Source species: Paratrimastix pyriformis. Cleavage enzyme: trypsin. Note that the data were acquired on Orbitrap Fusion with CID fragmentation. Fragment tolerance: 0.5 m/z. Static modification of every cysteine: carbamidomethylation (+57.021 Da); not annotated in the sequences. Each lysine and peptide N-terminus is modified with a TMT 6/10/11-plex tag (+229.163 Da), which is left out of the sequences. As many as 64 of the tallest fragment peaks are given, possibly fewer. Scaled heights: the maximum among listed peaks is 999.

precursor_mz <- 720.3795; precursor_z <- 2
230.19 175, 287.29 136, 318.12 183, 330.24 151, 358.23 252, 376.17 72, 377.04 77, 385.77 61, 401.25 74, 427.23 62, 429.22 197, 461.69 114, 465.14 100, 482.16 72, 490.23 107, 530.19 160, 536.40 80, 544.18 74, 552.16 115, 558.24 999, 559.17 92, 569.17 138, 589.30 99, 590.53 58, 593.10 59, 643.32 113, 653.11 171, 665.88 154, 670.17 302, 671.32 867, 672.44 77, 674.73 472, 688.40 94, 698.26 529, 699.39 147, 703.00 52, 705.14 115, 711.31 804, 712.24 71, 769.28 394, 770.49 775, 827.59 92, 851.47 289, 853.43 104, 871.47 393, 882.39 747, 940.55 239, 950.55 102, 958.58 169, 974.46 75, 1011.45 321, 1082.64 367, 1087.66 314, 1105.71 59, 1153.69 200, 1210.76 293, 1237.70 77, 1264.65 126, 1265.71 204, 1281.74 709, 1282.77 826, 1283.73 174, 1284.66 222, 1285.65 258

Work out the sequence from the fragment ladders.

Precursor: m/z 720.3795; charge: 2+; neutral mass: 1438.744 Da.

Reading from the C-terminal end, the y series starts at water plus a proton (19.018):
y(n) 482.16: +463.14 = a gap, left open
y(n) 569.17: +87.01 = S
y(n) 670.17: +101.00 = T
y(n) 769.28: +99.11 = V
y(n) 882.39: +113.11 = L/I
y(n) 1011.45: +129.06 = E
y(n) 1082.64: +71.19 = A
Delta mass, final y ion to intact peptide (MH+): 357.11 = a gap (could be Q, or A + G, after taking off the terminal +229.16, in either order)

b series from the N-terminal end, starting value H+ (1.007):
b1 287.29: +286.28 = G with the terminal +229.16
b2 358.23: +70.94 = A
b3 429.22: +70.99 = A
b4 558.24: +129.02 = E
b5 671.32: +113.08 = L/I
b6 770.49: +99.17 = V
b7 871.47: +100.98 = T
b8 958.58: +87.11 = S
b9 1105.71: +147.13 = F
b10 1265.71: +160.00 = C(+57.02)
Last b ion to whole peptide (MH+, less water): 156.03 = R

Peptide matched to the spectrum: GAAEIVTSFCR, computed mass 1438.744 Da. Note that the steps do not separate L from I.

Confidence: 99%
Assigned peaks:
b(4): 558.24
b(5): 671.32
prec-H2O++: 711.31
b(6): 770.49
y(7): 882.39
y(6): 769.28
b(7): 871.47
y(9): 1082.64
y(8): 1011.45
y(5): 670.17
b(2): 358.23
b(8)-H2O: 940.55
b(10): 1265.71
b(3): 429.22
y(2)-NH3: 318.12
b(8): 958.58
a(4): 530.19
a(2): 330.24
y(4): 569.17
b(1): 287.29
y(4)-NH3: 552.16
a(5): 643.32
b(7)-H2O: 853.43
y(3)-NH3: 465.14
b(4) isotope: 559.17
a(10): 1237.70
b(5) isotope: 672.44
a(3): 401.25
y(3): 482.16
y(6)-H2O++: 376.17
b(9): 1105.71